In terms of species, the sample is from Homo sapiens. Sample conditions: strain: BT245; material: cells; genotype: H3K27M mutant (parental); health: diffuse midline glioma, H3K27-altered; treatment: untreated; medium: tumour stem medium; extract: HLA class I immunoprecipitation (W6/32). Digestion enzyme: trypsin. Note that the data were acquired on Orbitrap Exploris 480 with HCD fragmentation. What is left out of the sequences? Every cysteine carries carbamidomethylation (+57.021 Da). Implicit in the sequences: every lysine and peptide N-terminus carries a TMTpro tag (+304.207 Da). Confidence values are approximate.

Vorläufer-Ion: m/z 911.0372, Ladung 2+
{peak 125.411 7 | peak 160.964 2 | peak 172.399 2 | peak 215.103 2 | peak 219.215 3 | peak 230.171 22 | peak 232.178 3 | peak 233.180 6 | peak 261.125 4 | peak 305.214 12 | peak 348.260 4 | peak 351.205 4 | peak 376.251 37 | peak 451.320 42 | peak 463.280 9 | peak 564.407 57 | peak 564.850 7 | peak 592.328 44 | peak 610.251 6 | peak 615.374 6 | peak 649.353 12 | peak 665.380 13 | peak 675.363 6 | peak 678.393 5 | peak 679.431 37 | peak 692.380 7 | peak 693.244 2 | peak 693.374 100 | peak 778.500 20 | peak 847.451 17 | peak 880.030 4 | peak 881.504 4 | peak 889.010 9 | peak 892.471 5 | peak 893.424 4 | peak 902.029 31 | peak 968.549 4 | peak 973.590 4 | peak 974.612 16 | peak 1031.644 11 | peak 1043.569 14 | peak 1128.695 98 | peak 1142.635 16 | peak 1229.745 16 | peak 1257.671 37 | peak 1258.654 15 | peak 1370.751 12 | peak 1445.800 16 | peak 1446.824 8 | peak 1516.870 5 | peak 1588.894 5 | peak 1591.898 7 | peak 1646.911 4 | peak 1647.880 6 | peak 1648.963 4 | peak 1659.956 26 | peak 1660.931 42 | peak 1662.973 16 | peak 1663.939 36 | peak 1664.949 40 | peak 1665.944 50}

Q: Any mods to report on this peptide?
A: Yes, the peptide has deamidation on Q3.

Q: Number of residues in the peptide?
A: Peptide length = 12 residues.

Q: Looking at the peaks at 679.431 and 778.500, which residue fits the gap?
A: The distance between the peaks is 99.069, which fits the residue mass of valine (V), 99.068.

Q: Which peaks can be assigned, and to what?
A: {"VD internal": 215.103, "intact tag": 305.214, "a1": 348.260, "PGPV internal": 351.205, "b1": 376.251, "y1": 451.320, "b2": 463.280, "y2": 564.407, "y8++": 564.850, "b3": 592.328, "y9++": 615.374, "a4": 665.380, "b4-H2O": 675.363, "y3": 679.431, "b4": 693.374, "y4": 778.500, "b6": 847.451, "precursor-H2O++": 902.029, "y6": 974.612, "y7": 1031.644, "b8": 1043.569, "y8": 1128.695, "b9": 1142.635, "y9": 1229.745, "b10": 1257.671, "b10 M+1": 1258.654, "b11": 1370.751, "y11": 1445.800, "y11 M+1": 1446.824}

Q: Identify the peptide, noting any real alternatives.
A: ASQ[+0.9840]TPGPVVDLK (high, 99%)

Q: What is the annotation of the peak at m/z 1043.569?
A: The identity of the m/z 1043.569 peak is b8: the first 8 residues (ASQTPGPV), charge 1+.

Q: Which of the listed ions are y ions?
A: y1, y2, y3, y4, y6, y7, y8, y9 and y11.

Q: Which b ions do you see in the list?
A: b1, b2, b3, b4, b6, b8, b9, b10 and b11.

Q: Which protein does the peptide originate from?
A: Titin (TTN, Q8WZ42), residues 20807 to 20818.